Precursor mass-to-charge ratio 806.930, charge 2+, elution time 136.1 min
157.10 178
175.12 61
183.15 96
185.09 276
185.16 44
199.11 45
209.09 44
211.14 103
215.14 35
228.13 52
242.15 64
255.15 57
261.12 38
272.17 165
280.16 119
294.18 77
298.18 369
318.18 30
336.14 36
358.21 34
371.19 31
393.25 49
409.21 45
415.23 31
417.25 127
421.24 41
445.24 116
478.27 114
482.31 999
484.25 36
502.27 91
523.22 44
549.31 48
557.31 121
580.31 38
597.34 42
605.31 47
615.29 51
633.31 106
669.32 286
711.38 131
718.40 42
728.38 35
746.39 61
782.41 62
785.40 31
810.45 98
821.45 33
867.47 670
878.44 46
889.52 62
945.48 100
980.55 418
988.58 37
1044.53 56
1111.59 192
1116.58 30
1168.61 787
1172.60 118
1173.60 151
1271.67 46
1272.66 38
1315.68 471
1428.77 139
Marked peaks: 175.12 y1 +R; 272.17 y2 +P; 482.31 y4 +PI; 597.34 y5 +D; 711.38 y6 +N; 810.45 y7 +V; 867.47 y8 +G; 980.55 y9 +L; 1111.59 y10 +M; 1168.61 y11 +G; 1315.68 y12 +F; 1428.77 y13 +L; 185.09 b2 +SP; 298.18 b3 +L; 445.24 b4 +F; 502.27 b5 +G; 633.31 b6 +M; 746.39 b7 +L; 255.15 y2-17; 580.31 y5-17; 280.16 b3-18; 484.25 b5-18; 615.29 b6-18; 728.38 b7-18; 785.40 b8-18; 157.10 a2; 417.25 a4; 605.31 a6; 718.40 a7; 183.15 internal PL-28; 211.14 internal PL; 318.18 internal LFG; 336.14 internal FGM; 358.21 internal PLF; 415.23 internal PLFG
Putative peptide: SPLFGMLGVNDPIPR
Estimated probability: 99%
PTMs: none; Formula: C73H117N19O20S; Theoretical neutral mass: 1611.8443 Da; Cleavages seen: 12 of 14; Organism: Aquifex aeolicus

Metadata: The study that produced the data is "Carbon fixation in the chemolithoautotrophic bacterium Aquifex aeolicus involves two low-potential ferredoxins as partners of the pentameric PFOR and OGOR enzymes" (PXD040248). The material is from Aquifex aeolicus. The sample: strain: VF5; material: cells; medium: SME mineral medium with thiosulfate under H2/CO2; time: late exponential phase; extract: total protein extract (5% SDS), S-Trap digestion. Peptides were generated by digestion with trypsin. For these measurements the instrument was Q Exactive and fragmentation was done by HCD.